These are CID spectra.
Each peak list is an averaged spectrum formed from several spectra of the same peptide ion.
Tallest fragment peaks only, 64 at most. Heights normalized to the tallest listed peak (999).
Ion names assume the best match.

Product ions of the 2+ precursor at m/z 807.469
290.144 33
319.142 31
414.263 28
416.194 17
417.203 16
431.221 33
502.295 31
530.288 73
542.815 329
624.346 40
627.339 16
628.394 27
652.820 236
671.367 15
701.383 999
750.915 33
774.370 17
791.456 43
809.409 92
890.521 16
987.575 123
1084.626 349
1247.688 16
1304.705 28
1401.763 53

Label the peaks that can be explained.
414.26 y(4), 628.39 y(6) +TI, 791.46 y(7) +Y, 890.52 y(8) +V, 987.58 y(9) +P, 1084.63 y(10) +P, 542.82 y(10)++, 1247.69 y(11) +Y, 624.35 y(11)++, 1304.71 y(12) +G, 1401.76 y(13) +P, 701.38 y(13)++, 750.92 y(14)++ +V, 530.29 b(5), 627.34 b(6) +P, 502.30 a(5), 417.20 int(VPGY), 671.37 int(PPVYTI)

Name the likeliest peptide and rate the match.
IVPGYPPVYTIGPLK
How sure: 0.99

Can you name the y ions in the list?
y4, y6, y7, y8, y9, y10, y11, y12, y13 and y14.

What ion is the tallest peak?
The annotation at m/z 701.383 is y(13)++, which stands for the last 13 residues (PGYPPVYTIGPLK), charge 2+.

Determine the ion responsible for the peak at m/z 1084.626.
m/z 1084.626, ion y(10), the last 10 residues (PPVYTIGPLK), charge 1+.

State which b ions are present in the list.
b5 and b6.